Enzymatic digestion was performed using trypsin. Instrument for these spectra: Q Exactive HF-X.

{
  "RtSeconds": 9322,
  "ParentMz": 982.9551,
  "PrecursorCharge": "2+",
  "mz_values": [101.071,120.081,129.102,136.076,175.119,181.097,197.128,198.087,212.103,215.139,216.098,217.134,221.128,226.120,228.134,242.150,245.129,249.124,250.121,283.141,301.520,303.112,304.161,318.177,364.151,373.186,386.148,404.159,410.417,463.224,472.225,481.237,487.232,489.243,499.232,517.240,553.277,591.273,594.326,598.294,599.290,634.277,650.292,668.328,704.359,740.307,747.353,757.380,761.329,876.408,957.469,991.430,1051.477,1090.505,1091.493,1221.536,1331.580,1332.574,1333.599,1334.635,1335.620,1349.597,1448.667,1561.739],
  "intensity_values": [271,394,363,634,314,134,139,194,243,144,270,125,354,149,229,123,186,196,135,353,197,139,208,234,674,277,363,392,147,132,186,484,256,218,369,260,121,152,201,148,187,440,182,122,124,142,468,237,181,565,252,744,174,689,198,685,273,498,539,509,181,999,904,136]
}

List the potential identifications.
- GMNTLVQMVDELSNEER	almost certain, 99%

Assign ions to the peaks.
- 101.07: imm(Q)
- 175.12: y1
- 197.13: internal TL-H2O
- 198.09: internal NT-H2O
- 215.14: internal TL
- 216.10: internal NT
- 228.13: internal VQ
- 303.11: b3
- 304.16: y2
- 386.15: b4-H2O
- 404.16: b4
- 499.23: b5-H2O
- 517.24: b5
- 598.29: b6-H2O
- 599.29: b6-NH3
- 634.28: y5
- 747.35: y6
- 876.41: y7
- 991.43: y8
- 1090.51: y9
- 1221.54: y10
- 1331.58: y11-H2O
- 1332.57: y11-NH3
- 1349.60: y11
- 1448.67: y12
- 1561.74: y13

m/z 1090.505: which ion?
m/z 1090.505: y9, the last 9 residues (VDELSNEER), charge 1+.